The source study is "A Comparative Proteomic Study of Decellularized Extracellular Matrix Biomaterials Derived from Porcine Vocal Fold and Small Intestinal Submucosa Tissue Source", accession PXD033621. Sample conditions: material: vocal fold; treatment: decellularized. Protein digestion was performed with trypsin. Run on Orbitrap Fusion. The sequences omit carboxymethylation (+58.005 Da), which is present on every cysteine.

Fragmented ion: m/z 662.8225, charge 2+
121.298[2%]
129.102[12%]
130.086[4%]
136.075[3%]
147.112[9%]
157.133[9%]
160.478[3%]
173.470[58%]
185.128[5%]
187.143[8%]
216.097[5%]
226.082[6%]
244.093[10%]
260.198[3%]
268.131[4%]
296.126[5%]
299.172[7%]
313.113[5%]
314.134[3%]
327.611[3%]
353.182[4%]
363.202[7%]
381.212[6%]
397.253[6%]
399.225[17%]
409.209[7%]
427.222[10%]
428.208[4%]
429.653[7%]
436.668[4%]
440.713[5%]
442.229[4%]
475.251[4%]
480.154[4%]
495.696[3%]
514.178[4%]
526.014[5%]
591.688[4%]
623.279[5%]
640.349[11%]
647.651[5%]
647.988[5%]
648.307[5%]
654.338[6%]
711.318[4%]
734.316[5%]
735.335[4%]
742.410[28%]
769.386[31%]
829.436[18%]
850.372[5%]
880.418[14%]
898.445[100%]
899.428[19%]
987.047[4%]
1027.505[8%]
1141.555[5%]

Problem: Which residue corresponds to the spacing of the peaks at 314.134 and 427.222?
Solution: The distance between the peaks is 113.088, which fits the residue mass of leucine or isoleucine (L/I), 113.084.

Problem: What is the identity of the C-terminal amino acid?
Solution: The residue is lysine (K).

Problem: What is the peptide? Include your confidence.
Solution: [Gln->pyro-Glu]-QTTIEEDQHIK
Chance of being right: 0.99
Competing matches: -

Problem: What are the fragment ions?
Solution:
y_1: 147.11
y_2: 260.20
y_3: 397.25
y_5: 640.35
y_6: 769.39
b_3: 314.13
b_4: 427.22
y_1-H2O: 129.10
y_1-NH3: 130.09
y_7-H2O: 880.42
y_7-H2O^2+: 440.71
b_3-H2O: 296.13
b_4-H2O: 409.21
a_4: 399.23

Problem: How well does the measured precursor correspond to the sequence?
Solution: The calculated m/z comes out at 662.8226, for an error of -0.2 ppm.

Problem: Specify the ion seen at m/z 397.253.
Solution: What appears at m/z 397.253 is y_3, namely the last 3 residues (HIK), charge 1+.

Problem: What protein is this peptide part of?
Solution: Titin (A0A480SN35), residues 26757 to 26767 (not unique: other genes encoding it, 18).